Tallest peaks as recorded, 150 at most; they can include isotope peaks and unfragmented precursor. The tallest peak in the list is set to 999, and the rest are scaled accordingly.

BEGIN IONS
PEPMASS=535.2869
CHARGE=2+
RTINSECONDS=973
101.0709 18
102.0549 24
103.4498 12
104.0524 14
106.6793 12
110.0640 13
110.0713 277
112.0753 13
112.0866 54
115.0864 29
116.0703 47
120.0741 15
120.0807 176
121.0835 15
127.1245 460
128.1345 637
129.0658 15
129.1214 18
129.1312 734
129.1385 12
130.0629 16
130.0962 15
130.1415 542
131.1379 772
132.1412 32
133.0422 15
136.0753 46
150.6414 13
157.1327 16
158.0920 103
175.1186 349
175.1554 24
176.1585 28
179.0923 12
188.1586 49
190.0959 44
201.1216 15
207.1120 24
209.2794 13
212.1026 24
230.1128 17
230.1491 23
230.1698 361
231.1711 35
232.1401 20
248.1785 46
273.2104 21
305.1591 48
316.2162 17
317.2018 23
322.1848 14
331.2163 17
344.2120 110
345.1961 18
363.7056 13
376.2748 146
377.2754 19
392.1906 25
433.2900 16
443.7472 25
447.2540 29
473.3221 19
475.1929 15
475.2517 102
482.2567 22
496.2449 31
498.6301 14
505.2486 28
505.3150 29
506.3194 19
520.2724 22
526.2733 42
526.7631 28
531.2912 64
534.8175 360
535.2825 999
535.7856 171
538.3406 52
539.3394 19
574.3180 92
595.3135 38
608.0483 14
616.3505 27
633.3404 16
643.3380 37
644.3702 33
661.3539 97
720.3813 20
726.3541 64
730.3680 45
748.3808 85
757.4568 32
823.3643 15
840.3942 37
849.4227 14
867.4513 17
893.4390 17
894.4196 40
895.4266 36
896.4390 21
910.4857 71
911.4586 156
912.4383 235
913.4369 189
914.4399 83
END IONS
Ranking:
1. [TMT6plex]-NMVSSFR | near certain
Theoretical neutral mass: 1068.5589 Da
Mass error: +0.3 ppm
Backbone bonds with an ion: 6 of 6
Source protein: Protein inhibitor of activated STAT 2 (PIAS2, Q5ZIN4)
Location: 9-15
Fragment matches: 535.2825 -> p^2 | 131.1379 -> reporter | 129.1312 -> reporter | 128.1345 -> reporter | 130.1415 -> reporter | 127.1245 -> reporter | 230.1698 -> intact tag | 175.1186 -> y(1) | 120.0807 -> imm(F) | 535.7856 -> p^2 13C | 344.2120 -> b(1) | 158.0920 -> y(1)-NH3 | 475.2517 -> b(2) | 661.3539 -> b(4) | 574.3180 -> b(3) | 748.3808 -> b(5) | 726.3541 -> y(6) | 112.0866 -> imm(R-NH3) | 305.1591 -> y(2)-NH3 | 730.3680 -> b(5)-H2O | 526.2733 -> p-H2O^2 | 595.3135 -> y(5) | 643.3380 -> b(4)-H2O | 231.1711 -> intact tag 13C | 132.1412 -> reporter 13C | 496.2449 -> y(4) | 447.2540 -> a(2) | 526.7631 -> p-NH3^2 | 392.1906 -> y(3)-NH3 | 720.3813 -> a(5) | 316.2162 -> a(1) | 121.0835 -> imm(F) 13C | 104.0524 -> imm(M) | 322.1848 -> y(2) | 129.1385 -> reporter

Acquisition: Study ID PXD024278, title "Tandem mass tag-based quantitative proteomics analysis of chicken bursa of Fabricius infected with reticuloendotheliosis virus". The sample was obtained from Gallus gallus. Enzyme used for proteolysis: trypsin. Fragmentation was carried out by HCD, with Q Exactive Plus as the instrument.